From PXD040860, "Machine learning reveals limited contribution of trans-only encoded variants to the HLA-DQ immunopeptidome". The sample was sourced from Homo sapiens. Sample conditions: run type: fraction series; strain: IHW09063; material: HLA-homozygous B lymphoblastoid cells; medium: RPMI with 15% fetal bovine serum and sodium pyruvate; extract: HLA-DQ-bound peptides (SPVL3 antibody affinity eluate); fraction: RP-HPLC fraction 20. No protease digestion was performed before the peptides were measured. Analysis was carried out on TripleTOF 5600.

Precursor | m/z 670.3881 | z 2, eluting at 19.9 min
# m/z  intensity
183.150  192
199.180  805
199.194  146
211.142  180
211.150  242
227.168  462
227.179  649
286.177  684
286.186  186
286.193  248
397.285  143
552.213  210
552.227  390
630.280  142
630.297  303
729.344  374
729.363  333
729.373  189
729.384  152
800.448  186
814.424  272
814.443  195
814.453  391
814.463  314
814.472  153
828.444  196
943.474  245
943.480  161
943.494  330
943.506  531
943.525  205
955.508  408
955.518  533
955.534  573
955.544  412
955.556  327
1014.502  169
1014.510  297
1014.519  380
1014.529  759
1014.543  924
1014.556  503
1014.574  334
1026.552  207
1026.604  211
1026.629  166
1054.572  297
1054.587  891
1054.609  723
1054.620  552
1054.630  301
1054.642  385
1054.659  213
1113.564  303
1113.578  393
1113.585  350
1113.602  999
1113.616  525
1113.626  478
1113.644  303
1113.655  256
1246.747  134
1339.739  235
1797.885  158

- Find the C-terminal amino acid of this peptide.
  Glycine [G].

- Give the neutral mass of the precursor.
  1338.762 Da, where the mass equals 2 times (m/z − 1.00728).

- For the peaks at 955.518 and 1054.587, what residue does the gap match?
  With a residue mass of 99.068, valine (V) matches the gap of 99.069.

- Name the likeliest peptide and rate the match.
  ILVAEGTRDVPIG (very high, 99%)

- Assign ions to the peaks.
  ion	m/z
b10	1054.587
a2	199.180
y3	286.177
b2	227.179
b9	955.518
y10	1014.519
y11	1113.585
precursor	1339.739
a10	1026.604
y8	814.443
y9	943.480
b4	397.285

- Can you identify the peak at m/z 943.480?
  You are looking at y9 at m/z 943.480, which corresponds to the last 9 residues (EGTRDVPIG), charge 1+.

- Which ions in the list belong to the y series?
  y3, y8, y9, y10 and y11.